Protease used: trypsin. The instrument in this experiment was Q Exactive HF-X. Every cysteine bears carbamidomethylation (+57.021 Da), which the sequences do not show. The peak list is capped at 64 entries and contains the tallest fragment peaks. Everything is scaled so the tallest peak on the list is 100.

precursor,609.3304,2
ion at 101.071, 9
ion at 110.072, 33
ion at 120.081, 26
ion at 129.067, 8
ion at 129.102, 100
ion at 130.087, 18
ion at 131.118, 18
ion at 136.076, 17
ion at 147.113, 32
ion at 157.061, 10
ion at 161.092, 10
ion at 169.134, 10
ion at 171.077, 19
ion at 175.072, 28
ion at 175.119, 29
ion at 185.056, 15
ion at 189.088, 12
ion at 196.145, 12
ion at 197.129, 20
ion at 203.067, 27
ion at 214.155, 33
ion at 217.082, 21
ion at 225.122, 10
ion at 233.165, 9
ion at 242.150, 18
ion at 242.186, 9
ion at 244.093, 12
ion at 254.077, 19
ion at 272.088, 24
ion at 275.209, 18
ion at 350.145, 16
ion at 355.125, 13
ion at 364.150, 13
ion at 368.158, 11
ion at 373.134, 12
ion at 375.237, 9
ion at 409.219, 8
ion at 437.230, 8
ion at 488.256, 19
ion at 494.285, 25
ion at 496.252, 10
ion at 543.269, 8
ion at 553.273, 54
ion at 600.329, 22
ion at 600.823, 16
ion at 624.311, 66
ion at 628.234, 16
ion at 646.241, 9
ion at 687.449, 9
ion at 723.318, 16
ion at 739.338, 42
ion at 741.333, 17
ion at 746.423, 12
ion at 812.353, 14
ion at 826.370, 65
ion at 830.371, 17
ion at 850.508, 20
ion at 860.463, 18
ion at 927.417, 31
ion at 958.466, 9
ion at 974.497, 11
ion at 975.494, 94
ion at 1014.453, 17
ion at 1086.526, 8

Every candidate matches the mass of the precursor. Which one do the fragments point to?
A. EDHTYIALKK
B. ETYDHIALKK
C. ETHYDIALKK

C
Counting the matched b and y ions gives 4 for A, 5 for B and 8 for C.

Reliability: almost certain
Identified fragments:
110.072	imm(H)
129.102	y1-18
130.087	y1-17
136.076	imm(Y)
147.113	y1
275.209	y2
350.145	b3-18
368.158	b3
494.285	y8^2
600.329	prec-18^2
600.823	prec-17^2
628.234	b5-18
646.241	b5
687.449	y6
812.353	b7-18
830.371	b7
850.508	y7
Likely interfering peptide: DSSTSDAGSFSR (2+), giving y1 175.119, b2 203.067, y3 409.219, y4 496.252, y5 553.273, y6 624.311, y7 739.338, y8 826.370, y9 927.417, y10 1014.453